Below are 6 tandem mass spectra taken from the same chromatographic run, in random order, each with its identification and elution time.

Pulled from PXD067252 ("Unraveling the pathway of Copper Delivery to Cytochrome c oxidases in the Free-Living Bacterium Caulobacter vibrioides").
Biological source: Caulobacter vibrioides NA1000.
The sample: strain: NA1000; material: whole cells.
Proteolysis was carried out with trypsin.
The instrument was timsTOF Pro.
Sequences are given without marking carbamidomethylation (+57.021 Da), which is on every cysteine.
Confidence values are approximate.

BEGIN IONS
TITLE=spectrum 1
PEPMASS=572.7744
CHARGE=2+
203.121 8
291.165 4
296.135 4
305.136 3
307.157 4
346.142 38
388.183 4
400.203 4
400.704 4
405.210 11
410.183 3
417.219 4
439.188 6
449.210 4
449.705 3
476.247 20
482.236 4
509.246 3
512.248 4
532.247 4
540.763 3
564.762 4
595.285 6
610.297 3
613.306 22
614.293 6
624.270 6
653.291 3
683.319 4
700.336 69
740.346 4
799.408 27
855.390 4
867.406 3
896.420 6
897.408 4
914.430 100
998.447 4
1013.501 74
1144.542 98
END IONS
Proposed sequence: MVDVSHANSGK
Posterior probability: 99%
Fragment annotation:
a2 203.121
y3 291.165
internal-SHA 296.135
y6(2+) 307.157
b3 346.142
y4-NH3 388.183
y8(2+) 400.203
y4 405.210
y9-NH3(2+) 449.210
y5 476.247
b5 532.247
y6-H2O 595.285
y6 613.306
y7-NH3 683.319
y7 700.336
b7 740.346
y8 799.408
y9-H2O 896.420
y9-NH3 897.408
y9 914.430
b10 998.447
y10 1013.501
precursor 1144.542
Eluted at 14.7 min

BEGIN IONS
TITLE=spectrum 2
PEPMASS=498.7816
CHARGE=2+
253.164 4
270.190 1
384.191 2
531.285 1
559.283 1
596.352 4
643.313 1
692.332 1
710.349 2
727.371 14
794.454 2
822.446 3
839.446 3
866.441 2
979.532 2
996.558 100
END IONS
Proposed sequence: IRPATGPER
Posterior probability: 99%
Fragment annotation:
b2-NH3 253.164
b2 270.190
y3-NH3 384.191
y5 559.283
b6 596.352
y7-NH3 710.349
y7 727.371
a8 794.454
b8 822.446
y8-NH3 866.441
precursor 996.558
Eluted at 15.5 min

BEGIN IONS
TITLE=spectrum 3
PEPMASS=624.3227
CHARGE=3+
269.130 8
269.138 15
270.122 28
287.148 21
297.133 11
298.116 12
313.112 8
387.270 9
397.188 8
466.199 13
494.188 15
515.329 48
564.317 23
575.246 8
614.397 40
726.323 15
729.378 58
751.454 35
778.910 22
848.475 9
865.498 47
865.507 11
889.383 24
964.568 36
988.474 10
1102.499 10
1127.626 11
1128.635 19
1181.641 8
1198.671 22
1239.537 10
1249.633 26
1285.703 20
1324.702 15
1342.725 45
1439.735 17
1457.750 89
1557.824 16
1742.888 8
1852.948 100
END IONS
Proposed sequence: QWVDGSAYVNHVQLVR
Posterior probability: 99%
Fragment annotation:
a2 287.148
b2-H2O 297.133
b2-NH3 298.116
y3 387.270
b3-NH3 397.188
y4 515.329
y9(2+) 564.317
y5 614.397
b7-H2O 726.323
y13(2+) 729.378
y6 751.454
y14(2+) 778.910
y7-NH3 848.475
y7 865.498
b8-H2O 889.383
y8 964.568
b10-H2O 1102.499
y9 1127.626
y10-NH3 1181.641
y10 1198.671
b11-H2O 1239.537
y11 1285.703
y12-H2O 1324.702
y12 1342.725
y13-H2O 1439.735
y13 1457.750
y15 1742.888
Eluted at 37.1 min

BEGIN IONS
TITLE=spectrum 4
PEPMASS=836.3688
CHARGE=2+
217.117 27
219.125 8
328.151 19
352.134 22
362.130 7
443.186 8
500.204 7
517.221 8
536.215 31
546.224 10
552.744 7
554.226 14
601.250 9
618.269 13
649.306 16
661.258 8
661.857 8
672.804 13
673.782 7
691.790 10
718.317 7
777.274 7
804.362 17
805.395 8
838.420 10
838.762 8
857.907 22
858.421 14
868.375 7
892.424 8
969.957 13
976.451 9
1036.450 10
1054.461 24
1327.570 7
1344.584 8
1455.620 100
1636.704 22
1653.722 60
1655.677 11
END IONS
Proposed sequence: GYMTTIHSYTGDQPT
Posterior probability: 99%
Fragment annotation:
y2 217.117
y3-NH3 328.151
b3 352.134
y4-NH3 443.186
y5-NH3 500.204
y5 517.221
b5-H2O 536.215
b5 554.226
y6-NH3 601.250
y6 618.269
b6-H2O 649.306
b7 804.362
y8 868.375
b9-H2O 1036.450
b9 1054.461
b12 1327.570
b13 1455.620
Eluted at 29.7 min

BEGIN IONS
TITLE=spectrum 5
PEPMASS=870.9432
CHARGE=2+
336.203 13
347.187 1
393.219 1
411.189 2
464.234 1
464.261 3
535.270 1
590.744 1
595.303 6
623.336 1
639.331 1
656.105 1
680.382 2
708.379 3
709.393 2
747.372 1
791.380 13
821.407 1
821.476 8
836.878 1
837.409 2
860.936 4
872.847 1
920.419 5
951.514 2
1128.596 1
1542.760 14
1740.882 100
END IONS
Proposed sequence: VVHGAMLIEPTETESK
Posterior probability: 99%
Fragment annotation:
b3 336.203
b4 393.219
y4 464.234
b5 464.261
b6 595.303
b12(2+) 639.331
b7 708.379
y7 791.380
y15(2+) 821.407
b8 821.476
y8 920.419
y10-H2O 1128.596
y14 1542.760
precursor 1740.882
Eluted at 29.0 min

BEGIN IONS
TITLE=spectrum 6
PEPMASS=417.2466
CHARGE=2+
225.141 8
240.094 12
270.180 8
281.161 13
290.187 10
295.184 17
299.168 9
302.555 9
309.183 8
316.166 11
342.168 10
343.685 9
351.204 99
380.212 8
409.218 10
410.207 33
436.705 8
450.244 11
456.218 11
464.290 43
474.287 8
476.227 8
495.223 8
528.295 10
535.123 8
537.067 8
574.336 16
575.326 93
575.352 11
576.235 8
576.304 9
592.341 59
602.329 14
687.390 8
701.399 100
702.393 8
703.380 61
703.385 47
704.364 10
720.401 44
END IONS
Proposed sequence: LQQIGFK
Posterior probability: 99%
Fragment annotation:
y3 351.204
y4 464.290
y5-NH3 575.326
y5 592.341
b6 687.390
y6-NH3 703.380
y6 720.401
Eluted at 33.5 min